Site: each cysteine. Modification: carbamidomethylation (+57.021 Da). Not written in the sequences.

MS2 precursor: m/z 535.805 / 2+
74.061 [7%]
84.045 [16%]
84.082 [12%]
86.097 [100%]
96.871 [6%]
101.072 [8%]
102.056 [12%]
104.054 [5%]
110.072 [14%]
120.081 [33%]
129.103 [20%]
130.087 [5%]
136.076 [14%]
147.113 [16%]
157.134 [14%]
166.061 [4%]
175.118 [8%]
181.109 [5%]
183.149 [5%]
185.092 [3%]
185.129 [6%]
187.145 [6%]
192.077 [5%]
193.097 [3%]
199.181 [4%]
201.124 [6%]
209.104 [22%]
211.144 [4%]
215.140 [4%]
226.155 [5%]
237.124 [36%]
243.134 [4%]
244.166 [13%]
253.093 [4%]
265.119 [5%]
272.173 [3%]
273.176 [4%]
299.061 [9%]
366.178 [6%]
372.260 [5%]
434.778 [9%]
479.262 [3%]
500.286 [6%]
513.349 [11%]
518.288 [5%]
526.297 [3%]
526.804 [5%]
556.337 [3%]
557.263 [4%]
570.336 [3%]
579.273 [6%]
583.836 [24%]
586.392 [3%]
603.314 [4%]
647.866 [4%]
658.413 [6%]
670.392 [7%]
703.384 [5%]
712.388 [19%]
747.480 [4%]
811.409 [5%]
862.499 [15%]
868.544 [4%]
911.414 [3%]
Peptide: AHDLLNFIK [0.99]
Modifications: none; Molecular formula: C50H79N13O13; Calculated mass: 1069.5920 Da; Bond coverage: 5 of 8; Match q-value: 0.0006; Protein match: 5'-3' exoribonuclease 1 (XRN1, P22147); Residues: 1284-1292; Species: Saccharomyces cerevisiae; Order not shown by the fragments: L4-F7
Matched peaks: 147.113 (y1) | 747.480 (y6) | 862.499 (y7) | 500.286 (y8(2+)) | 209.104 (b2) | 811.409 (b7) | 129.103 (y1-H2O) | 130.087 (y1-NH3) | 181.109 (a2) | 526.804 (precursor-H2O(2+)) | 366.178 (internal HDL) | 479.262 (internal HDLL) | 84.082 (immonium K-NH3) | 86.097 (immonium L/I) | 110.072 (immonium H) | 120.081 (immonium F)

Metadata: Sample origin: Saccharomyces cerevisiae. The study asks how nucleocytoplasmic shuttling of the yeast mRNA decay factor Xrn1, imported by the karyopherin Kap120 through two nuclear localization sequences, controls mRNA synthesis and decay. Proteomics runs profile the interactome of FLAG-tagged Xrn1 purified from yeast. Sample conditions: treatment: anti-FLAG pull-down (bait Xrn1-FLAG); extract: SDS-PAGE in-gel tryptic digest. Cleaved with trypsin. Mass spectrometer: Q Exactive. Fragmentation method: HCD.